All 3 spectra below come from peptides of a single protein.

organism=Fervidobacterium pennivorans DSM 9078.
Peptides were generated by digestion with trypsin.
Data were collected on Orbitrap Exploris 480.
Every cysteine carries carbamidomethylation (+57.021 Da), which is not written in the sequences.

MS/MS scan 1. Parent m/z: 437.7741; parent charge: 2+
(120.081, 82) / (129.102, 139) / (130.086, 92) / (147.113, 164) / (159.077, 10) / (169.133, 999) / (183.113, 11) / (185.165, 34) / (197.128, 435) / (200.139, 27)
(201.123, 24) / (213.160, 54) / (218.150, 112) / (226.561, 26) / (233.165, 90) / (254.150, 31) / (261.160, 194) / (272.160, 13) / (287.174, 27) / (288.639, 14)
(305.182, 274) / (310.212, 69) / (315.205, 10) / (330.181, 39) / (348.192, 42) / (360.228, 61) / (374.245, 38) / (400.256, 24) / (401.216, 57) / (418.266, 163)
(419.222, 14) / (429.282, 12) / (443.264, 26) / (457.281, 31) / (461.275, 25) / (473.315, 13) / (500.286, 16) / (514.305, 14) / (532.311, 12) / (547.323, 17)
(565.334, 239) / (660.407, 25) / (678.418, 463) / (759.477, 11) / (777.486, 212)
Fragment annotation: y1 at 147.113 | y2 at 218.150 | y3 at 305.182 | y4 at 418.266 | y5 at 565.334 | y6 at 678.418 | y7 at 777.486 | b2 at 197.128 | b3 at 310.212 | b4 at 457.281 | y1-H2O at 129.102 | y1-NH3 at 130.086 | y2-H2O at 200.139 | y2-NH3 at 201.123 | y3-H2O at 287.174 | y4-H2O at 400.256 | y5-H2O at 547.323 | y6-H2O at 660.407 | y7-H2O at 759.477 | a2 at 169.133 | int. SA at 159.077 | int. VI-CO at 185.165 | int. VI at 213.160 | int. IF-CO at 233.165 | int. LSA-H2O at 254.150 | int. IF at 261.160 | int. LSA at 272.160 | int. FLS-H2O at 330.181 | int. FLS at 348.192 | int. VIF at 360.228 | int. IFL at 374.245 | int. IFLS at 461.275 | int. VIFL at 473.315 | imm(F) at 120.081
Sequences that fit:
#1 PVIFLSAK (very high, 99%)

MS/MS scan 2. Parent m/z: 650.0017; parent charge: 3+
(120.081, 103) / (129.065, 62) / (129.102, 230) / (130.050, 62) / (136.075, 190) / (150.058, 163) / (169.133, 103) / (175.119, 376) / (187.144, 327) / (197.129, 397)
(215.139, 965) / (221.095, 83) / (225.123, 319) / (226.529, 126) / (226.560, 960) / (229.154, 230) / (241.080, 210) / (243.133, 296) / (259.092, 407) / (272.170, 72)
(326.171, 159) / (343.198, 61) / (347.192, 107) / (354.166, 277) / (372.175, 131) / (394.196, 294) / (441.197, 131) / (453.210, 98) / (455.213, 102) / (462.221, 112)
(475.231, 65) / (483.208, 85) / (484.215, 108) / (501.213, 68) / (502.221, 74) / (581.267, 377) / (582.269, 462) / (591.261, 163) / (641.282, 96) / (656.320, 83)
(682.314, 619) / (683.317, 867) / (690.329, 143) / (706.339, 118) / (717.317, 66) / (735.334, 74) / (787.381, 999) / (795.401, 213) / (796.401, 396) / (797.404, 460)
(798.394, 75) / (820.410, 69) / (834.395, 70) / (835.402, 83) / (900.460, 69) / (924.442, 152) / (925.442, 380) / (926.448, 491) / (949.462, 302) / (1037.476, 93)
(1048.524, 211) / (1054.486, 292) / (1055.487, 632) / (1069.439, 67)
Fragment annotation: y3 at 347.192 | y4 at 462.221 | y5 at 591.261 | y6 at 690.329 | y7 at 787.381 | y7++ at 394.196 | y8 at 900.460 | b2 at 215.139 | b3 at 343.198 | b7 at 820.410 | b8 at 949.462 | b8++ at 475.231 | b9 at 1048.524 | y1-H2O at 129.102 | b2-H2O at 197.129 | b3-NH3 at 326.171 | a2 at 187.144 | int. PVED at 441.197 | imm(Y) at 136.075
Sequences that fit:
#1 TLQKEGYEVIPVEDAEK (very high, 99%)

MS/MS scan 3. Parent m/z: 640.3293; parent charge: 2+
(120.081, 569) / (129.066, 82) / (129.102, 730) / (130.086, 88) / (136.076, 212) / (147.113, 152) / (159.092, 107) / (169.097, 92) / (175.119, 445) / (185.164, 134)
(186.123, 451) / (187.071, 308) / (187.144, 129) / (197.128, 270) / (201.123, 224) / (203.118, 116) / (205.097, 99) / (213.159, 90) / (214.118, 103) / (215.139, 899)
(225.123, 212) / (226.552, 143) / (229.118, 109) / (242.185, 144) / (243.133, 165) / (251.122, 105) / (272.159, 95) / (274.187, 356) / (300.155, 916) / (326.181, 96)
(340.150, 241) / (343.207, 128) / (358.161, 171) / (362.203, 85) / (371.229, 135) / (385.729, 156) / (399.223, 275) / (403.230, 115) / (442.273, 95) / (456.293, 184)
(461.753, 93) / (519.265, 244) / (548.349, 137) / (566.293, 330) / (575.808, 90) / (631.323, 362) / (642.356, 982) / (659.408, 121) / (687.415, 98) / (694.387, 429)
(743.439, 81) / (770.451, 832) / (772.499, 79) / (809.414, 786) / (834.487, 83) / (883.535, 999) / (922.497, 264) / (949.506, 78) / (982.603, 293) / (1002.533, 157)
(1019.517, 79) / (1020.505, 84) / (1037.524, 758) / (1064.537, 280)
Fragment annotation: y1 at 175.119 | y2 at 274.187 | y3 at 403.230 | y4 at 566.293 | y5 at 694.387 | y6 at 809.414 | y7 at 922.497 | y7++ at 461.753 | y8 at 1037.524 | y8++ at 519.265 | y9++ at 575.808 | b2 at 243.133 | b3 at 358.161 | y8-H2O at 1019.517 | y8-NH3 at 1020.505 | b2-H2O at 225.123 | b3-H2O at 340.150 | a2 at 215.139 | p-H2O++ at 631.323 | imm(Y) at 136.076
Sequences that fit:
#1 EIDIDKYEVR (very high, 99%)

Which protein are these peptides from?
Response regulator with CheY-like receiver domain and winged-helix DNA-binding domain (Ferpe_0080, H9U9P9).

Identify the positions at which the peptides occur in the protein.
TLQKEGYEVIPVEDAEK (22-38), PVIFLSAK (79-86), EIDIDKYEVR (144-153).

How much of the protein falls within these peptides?
35 of 240 residues covered (15%).